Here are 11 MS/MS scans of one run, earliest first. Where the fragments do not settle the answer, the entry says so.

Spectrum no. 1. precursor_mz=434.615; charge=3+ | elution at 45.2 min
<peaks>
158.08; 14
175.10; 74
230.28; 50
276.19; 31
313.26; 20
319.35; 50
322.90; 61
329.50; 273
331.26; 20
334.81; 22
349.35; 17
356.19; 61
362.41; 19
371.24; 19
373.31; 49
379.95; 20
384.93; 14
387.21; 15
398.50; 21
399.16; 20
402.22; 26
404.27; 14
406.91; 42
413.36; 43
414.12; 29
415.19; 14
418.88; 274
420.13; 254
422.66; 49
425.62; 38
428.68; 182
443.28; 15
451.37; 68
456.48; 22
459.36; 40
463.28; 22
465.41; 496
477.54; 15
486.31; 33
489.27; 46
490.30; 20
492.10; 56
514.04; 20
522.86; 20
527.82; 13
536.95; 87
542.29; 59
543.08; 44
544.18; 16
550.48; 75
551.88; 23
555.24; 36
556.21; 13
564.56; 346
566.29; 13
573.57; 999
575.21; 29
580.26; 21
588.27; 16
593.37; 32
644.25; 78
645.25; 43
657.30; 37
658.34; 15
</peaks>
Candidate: none found
Observed mass: 1300.823 Da

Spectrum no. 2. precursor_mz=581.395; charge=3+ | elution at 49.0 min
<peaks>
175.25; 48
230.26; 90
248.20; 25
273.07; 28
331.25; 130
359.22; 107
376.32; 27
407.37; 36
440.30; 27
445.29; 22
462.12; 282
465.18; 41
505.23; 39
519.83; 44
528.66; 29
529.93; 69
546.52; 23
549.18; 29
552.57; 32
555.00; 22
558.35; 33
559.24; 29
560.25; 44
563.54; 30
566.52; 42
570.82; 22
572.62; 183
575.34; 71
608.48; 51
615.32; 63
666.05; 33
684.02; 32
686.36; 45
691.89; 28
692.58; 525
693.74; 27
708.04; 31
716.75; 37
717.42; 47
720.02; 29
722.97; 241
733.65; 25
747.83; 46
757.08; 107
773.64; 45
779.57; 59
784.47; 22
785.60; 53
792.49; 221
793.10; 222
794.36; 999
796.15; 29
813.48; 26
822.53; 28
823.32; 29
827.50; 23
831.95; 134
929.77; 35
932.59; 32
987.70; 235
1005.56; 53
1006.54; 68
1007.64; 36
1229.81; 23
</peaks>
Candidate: [TMT6plex]-EPK[TMT6plex]PVK[TMT6plex]K[TMT6plex]
Conf.: low, 40%
Close rivals: other (low, 60%)
Observed mass: 1741.163 Da
Annotation:
376.32	y_1
733.65	y_2
929.77	y_4
692.58	y_6 2+
462.12	y_6 3+
359.22	b_1
813.48	b_3
331.25	a_1
785.60	a_3

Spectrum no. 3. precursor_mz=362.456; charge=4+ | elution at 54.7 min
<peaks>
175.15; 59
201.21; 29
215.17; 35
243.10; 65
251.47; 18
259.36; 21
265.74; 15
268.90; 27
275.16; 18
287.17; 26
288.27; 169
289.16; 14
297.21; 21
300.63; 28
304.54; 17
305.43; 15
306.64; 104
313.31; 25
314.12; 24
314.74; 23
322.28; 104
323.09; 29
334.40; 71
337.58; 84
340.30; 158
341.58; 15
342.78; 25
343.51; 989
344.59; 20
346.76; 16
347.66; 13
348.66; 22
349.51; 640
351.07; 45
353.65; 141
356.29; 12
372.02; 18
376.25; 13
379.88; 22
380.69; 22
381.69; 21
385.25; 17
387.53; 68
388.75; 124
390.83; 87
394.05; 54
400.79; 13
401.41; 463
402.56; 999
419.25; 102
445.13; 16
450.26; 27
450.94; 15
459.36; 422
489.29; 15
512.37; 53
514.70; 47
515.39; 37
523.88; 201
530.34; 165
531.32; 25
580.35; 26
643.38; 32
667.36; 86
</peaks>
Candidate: unidentified
Observed mass: 1445.795 Da

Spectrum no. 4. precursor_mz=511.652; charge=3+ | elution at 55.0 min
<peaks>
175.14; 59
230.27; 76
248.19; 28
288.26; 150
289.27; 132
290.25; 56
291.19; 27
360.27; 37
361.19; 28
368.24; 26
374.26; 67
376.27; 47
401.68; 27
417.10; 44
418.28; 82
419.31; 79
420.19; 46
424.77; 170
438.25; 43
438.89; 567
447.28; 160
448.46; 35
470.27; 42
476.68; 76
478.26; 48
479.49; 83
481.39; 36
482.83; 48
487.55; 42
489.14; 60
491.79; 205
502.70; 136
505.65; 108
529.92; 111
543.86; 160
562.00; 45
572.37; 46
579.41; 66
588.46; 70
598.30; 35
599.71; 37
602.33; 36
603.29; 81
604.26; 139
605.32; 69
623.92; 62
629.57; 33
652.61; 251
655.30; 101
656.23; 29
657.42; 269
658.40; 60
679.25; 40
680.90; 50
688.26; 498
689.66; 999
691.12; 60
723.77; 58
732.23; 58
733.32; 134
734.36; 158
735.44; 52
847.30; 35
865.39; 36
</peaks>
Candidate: [TMT6plex]-C[Carbamidomethyl]K[TMT6plex]EPIAK[TMT6plex]
Conf.: high, 85%
Close rivals: other (very low, 15%)
Share of listed intensity explained: 22%
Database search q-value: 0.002
Species: Paratrimastix pyriformis
Observed mass: 1531.934 Da
Residues the ladder does not order: K2-E3, P4-I5
Annotation:
376.27	y_1
447.28	y_2
657.42	y_4
572.37	y_6 2+
438.89	b_3 2+
543.86	b_5 2+
579.41	b_6 2+
505.65	prec-H2O 3+
448.46	y_2 13C
658.40	y_4 13C

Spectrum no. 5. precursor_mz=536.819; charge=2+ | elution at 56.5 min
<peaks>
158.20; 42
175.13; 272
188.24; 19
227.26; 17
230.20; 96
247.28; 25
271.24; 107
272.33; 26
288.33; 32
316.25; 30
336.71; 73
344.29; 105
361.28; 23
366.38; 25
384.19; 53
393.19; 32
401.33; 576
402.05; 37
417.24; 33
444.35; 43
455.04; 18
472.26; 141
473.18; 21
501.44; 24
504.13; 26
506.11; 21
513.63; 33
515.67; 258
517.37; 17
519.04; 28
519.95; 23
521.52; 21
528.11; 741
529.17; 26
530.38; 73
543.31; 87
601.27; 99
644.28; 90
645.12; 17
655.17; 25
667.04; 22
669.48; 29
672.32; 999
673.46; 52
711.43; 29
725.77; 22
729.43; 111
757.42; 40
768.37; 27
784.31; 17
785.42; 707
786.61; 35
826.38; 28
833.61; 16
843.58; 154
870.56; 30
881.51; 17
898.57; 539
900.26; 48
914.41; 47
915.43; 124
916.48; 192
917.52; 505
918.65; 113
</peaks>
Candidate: [TMT6plex]-NQAELLR
Conf.: very high, 98%
Share of listed intensity explained: 67%
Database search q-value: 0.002
Species: Paratrimastix pyriformis
Observed mass: 1071.623 Da
Residues the ladder does not order: none
Annotation:
175.13	y_1
288.33	y_2
401.33	y_3
530.38	y_4
601.27	y_5
729.43	y_6
344.29	b_1
472.26	b_2
543.31	b_3
672.32	b_4
785.42	b_5
898.57	b_6
271.24	y_2-NH3
711.43	y_6-H2O
768.37	b_5-NH3
881.51	b_6-NH3
316.25	a_1
444.35	a_2
757.42	a_5
870.56	a_6
528.11	prec-H2O 2+
473.18	b_2 13C
673.46	b_4 13C
786.61	b_5 13C

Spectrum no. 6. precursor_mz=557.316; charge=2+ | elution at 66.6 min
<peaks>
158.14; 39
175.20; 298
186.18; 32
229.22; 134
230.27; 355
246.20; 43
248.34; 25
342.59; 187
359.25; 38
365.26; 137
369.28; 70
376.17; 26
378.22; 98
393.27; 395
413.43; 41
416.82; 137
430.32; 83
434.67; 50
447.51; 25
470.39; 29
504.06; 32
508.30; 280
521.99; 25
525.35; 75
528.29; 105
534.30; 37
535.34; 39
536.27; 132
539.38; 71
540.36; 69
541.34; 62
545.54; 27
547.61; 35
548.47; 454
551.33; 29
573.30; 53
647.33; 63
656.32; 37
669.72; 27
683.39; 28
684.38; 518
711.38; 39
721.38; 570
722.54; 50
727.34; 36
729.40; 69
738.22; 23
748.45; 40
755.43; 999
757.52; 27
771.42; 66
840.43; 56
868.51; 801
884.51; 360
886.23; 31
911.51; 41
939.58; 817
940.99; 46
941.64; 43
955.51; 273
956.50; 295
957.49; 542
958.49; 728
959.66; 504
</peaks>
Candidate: [TMT6plex]-YYQALAR
Conf.: high, 85%
Close rivals: other (very low, 15%)
Share of listed intensity explained: 51%
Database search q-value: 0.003
Species: Paratrimastix pyriformis
Observed mass: 1112.617 Da
Residues the ladder does not order: Y2-Q3
Annotation:
175.20	y_1
246.20	y_2
359.25	y_3
430.32	y_4
721.38	y_6
393.27	b_1
684.38	b_3
755.43	b_4
868.51	b_5
939.58	b_6
158.14	y_1-NH3
229.22	y_2-NH3
365.26	a_1
528.29	a_2
656.32	a_3
911.51	a_6
548.47	prec-H2O 2+
722.54	y_6 13C

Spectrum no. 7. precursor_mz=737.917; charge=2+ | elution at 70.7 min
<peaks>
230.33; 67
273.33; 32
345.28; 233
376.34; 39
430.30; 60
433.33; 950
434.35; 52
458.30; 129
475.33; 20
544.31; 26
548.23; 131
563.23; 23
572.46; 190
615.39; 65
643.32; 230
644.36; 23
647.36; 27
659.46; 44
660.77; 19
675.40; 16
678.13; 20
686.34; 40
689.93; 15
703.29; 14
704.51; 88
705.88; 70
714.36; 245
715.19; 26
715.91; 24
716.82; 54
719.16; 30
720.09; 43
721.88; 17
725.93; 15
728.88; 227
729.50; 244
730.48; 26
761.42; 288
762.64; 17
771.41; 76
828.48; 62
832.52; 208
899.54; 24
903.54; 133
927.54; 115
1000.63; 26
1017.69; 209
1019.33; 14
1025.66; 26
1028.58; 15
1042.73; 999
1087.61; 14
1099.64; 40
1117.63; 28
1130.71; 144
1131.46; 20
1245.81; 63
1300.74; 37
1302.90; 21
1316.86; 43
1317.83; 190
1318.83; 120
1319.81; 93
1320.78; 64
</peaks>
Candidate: [TMT6plex]-ENVLM[Oxidation]ANLVAR
Conf.: low, 55%
Close rivals: other (low, 45%)
Observed mass: 1473.819 Da
Annotation:
345.28	y_3
458.30	y_4
643.32	y_6
832.52	b_5
1017.69	b_7
1130.71	b_8
1300.74	b_10
1099.64	y_10-NH3
1000.63	b_7-NH3
544.31	a_3
572.46	y_5 or b_3
903.54	y_8 or b_6
728.88	prec-H2O 2+
644.36	y_6 13C

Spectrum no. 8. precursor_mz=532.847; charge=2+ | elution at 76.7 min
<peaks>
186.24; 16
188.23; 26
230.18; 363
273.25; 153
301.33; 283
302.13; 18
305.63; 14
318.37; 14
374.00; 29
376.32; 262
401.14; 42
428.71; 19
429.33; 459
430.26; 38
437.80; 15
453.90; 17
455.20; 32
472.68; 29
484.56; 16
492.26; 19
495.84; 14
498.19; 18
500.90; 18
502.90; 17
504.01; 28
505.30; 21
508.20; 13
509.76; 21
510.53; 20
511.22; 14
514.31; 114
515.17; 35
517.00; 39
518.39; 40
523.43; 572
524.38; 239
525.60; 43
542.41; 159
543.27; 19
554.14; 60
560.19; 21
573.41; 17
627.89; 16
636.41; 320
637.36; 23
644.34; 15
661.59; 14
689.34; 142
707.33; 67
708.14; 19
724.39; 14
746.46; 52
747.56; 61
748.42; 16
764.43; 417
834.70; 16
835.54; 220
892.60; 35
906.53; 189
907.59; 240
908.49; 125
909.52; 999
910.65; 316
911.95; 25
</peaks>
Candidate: unknown
Observed mass: 1063.679 Da

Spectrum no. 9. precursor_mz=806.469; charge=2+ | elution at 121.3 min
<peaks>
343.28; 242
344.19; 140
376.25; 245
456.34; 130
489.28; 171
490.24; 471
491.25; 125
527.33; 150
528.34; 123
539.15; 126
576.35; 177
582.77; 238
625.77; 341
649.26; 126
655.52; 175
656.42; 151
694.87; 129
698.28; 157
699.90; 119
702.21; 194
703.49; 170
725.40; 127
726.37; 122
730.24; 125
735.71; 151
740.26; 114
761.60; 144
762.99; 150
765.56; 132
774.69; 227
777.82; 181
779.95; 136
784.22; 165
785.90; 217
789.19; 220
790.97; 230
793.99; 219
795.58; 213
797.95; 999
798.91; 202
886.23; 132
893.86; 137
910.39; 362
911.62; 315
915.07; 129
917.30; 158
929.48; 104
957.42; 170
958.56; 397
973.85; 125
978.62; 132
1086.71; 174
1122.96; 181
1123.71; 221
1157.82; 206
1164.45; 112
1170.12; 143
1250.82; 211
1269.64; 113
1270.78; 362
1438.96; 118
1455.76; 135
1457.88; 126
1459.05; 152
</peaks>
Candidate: [TMT6plex]-ILAQAALPDLSDR
Conf.: high, 85%
Close rivals: other (very low, 15%)
Share of listed intensity explained: 25%
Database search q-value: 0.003
Species: Paratrimastix pyriformis
Observed mass: 1610.923 Da
Residues the ladder does not order: A5-L7, P8-D9, L10-R13
Annotation:
490.24	y_4
702.21	y_6
957.42	y_9
1269.64	y_12
343.28	b_1
456.34	b_2
527.33	b_3
655.52	b_4
910.39	b_7
797.95	prec-H2O 2+
491.25	y_4 13C

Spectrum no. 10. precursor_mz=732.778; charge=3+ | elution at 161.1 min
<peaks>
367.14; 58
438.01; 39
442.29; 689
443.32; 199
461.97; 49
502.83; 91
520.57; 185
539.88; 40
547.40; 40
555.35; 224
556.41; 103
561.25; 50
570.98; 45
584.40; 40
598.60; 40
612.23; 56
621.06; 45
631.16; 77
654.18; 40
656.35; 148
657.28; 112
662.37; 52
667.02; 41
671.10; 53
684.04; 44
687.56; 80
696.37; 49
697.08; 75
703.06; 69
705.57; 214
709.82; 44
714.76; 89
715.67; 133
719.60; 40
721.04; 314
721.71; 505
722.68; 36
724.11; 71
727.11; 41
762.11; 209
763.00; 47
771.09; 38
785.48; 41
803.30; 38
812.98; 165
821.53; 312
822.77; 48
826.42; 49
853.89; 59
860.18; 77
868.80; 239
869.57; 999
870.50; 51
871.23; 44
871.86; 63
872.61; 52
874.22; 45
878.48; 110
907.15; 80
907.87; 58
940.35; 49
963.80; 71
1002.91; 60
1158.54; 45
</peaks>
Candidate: [TMT6plex]-LIVVATNVAETSLTIPGIR
Conf.: moderate, 65%
Close rivals: other (very low, 35%)
Observed mass: 2195.312 Da
Annotation:
442.29	y_4
656.35	y_6
826.42	b_6
520.57	b_8 2+
714.76	b_12 2+
878.48	b_15 2+
705.57	b_12-H2O 2+
762.11	b_13-H2O 2+
555.35	y_5 or b_3
821.53	y_16 2+ or b_14 2+
443.32	y_4 13C

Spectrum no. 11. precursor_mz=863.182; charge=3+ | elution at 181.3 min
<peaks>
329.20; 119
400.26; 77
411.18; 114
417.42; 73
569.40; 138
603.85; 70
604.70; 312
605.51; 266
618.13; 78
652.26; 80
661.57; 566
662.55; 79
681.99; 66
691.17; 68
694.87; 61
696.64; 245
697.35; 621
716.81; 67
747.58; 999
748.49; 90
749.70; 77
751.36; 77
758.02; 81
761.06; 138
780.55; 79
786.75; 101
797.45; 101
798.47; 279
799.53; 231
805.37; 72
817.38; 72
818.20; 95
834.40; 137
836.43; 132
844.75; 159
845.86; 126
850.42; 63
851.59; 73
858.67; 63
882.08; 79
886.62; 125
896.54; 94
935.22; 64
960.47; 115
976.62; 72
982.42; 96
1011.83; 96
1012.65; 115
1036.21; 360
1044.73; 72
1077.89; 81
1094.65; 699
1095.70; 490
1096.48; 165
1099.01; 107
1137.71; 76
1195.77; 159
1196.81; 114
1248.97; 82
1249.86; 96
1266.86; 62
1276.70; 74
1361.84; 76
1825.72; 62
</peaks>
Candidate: [TMT6plex]-APLSSLPLEALATPSLPVALLER
Conf.: high, 90%
Share of listed intensity explained: 46%
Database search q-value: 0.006
Species: Paratrimastix pyriformis
Observed mass: 2586.524 Da
Residues the ladder does not order: A1-L6, P7-E9, P14-L16, P17-L20, L21-R23
Annotation:
417.42	y_3
797.45	y_7
1094.65	y_10
1195.77	y_11
1266.86	y_12
798.47	b_6
1137.71	b_9
569.40	b_9 2+
604.70	b_10 2+
661.57	b_11 2+
697.35	b_12 2+
747.58	b_13 2+
400.26	y_3-NH3
1361.84	y_13-H2O
886.62	y_17-H2O 2+
652.26	b_11-H2O 2+
1196.81	y_11 13C

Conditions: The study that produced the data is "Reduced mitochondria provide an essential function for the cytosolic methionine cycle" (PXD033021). Sample source (organism): Paratrimastix pyriformis. Experimental condition: material: cells; tmt channels: differential centrifugation subcellular fractions (LOPIT). Proteins were proteolysed with trypsin. The instrument was Orbitrap Fusion, and the fragmentation method was CID. Fragment tolerance: 0.5 m/z.